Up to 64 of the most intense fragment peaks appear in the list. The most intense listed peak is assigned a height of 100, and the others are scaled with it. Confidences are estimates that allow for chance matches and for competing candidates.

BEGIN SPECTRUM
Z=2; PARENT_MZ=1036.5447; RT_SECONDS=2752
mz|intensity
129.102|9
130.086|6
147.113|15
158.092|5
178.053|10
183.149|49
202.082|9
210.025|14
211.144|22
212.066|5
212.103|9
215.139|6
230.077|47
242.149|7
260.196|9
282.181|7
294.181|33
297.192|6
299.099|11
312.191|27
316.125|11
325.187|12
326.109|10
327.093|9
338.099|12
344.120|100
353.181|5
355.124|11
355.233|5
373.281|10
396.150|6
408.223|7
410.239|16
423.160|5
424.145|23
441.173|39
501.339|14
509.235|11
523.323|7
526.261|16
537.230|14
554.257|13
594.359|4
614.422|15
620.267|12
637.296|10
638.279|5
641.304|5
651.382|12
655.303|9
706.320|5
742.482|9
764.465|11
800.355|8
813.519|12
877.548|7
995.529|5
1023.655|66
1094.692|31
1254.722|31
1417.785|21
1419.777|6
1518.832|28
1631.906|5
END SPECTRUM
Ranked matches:
1. (+57.02)-GDNPITYC(+57.02)APLAQLQLLK (0.50)
2. GD(+57.02)NPITYC(+57.02)APLAQLQLLK (0.15)
Positional isomers that this scan does not fully resolve.
Precursor neutral mass: 2071.075 Da
Fragment assignments under the best match: 129.102 (y1-H2O); 130.086 (y1-NH3); 147.113 (y1); 183.149 (internal PI-CO); 202.082 (a2); 211.144 (internal PI); 212.066 (b2-H2O); 212.103 (internal NP); 215.139 (internal IT); 230.077 (b2); 242.149 (internal QL); 260.196 (y2); 282.181 (internal APL); 294.181 (internal PIT-H2O); 312.191 (internal PIT); 316.125 (a3); 325.187 (internal NPI); 326.109 (b3-H2O); 327.093 (b3-NH3); 344.120 (b3); 355.233 (internal LQL); 373.281 (y3); 410.239 (internal PLAQ); 423.160 (b4-H2O); 424.145 (b4-NH3); 441.173 (b4); 501.339 (y4); 523.323 (internal PLAQL); 526.261 (a5); 537.230 (b5-NH3); 554.257 (b5); 614.422 (y5); 637.296 (b6-H2O); 638.279 (b6-NH3); 651.382 (internal PLAQLQ); 655.303 (b6); 706.320 (internal PITYC(+57.02)A); 742.482 (y6); 800.355 (b7-H2O); 813.519 (y7); 1023.655 (y9); 1094.692 (y10); 1254.722 (y11); 1417.785 (y12); 1518.832 (y13); 1631.906 (y14)

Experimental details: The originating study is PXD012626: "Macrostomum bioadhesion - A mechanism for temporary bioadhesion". Organism(s): Macrostomum lignano. The sample: strain: DV1; material: adhesive footprints. Cleaved with trypsin. MS/MS on Q Exactive, fragmentation by HCD.